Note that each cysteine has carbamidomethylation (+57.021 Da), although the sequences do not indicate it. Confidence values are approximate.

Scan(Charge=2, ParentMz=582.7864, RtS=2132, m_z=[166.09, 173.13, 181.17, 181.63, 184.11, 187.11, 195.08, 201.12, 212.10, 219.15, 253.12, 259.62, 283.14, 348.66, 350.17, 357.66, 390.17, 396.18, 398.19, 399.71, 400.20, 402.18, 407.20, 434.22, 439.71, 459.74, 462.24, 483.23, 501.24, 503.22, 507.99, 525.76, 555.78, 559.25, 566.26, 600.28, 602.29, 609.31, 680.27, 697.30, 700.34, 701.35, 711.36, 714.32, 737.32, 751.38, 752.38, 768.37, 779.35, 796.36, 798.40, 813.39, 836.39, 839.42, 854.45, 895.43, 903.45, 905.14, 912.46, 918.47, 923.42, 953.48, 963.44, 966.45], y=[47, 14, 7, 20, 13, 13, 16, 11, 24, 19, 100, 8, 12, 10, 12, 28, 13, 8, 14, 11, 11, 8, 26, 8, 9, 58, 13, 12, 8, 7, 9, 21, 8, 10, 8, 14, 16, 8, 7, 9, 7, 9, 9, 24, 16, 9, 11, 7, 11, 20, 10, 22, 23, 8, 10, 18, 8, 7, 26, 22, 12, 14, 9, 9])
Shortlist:
1) NPTTYHVVSF: high, 99%
Molecular formula: C54H77N13O16 | Matched intensity: 51% | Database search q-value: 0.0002 | Protein match: Vacuolar aminopeptidase 1 (APE1, P14904) | Residues: 63-72 | Organism: Saccharomyces cerevisiae | Peptide ends: one end was not made by the enzyme
Labelled peaks: y1+ (166.09) | a2+ (184.11) | internal-VS (187.11) | b2-NH3+ (195.08) | b2+ (212.10) | y2+ (253.12) | b6-H2O++ (348.66) | b6++ (357.66) | b4-H2O+ (396.18) | b7-H2O++ (398.19) | internal-YHV (400.20) | b7++ (407.20) | internal-TYHV (501.24) | internal-TTYH (503.22) | y9++ (525.76) | b5-H2O+ (559.25) | internal-PTTYH (600.28) | b6-NH3+ (697.30) | b6+ (714.32) | y6+ (751.38) | b7-NH3+ (796.36) | b7+ (813.39) | b8-NH3+ (895.43) | b8+ (912.46) | y8+ (953.48)

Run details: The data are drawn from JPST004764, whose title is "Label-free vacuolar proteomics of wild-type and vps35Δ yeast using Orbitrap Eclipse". This one is from Saccharomyces cerevisiae. The study asks which proteins, especially retromer cargoes, accumulate in the vacuole when the retromer subunit Vps35 is missing. Vacuoles were isolated from wild-type and vps35 deletion budding yeast grown to stationary phase and compared by label-free proteomics. Recorded for this sample: strain: BY4741; material: isolated vacuoles; genotype: wild type; time: stationary phase. The proteins had been digested by trypsin. Tandem mass spectra were obtained on Orbitrap Eclipse by means of HCD fragmentation.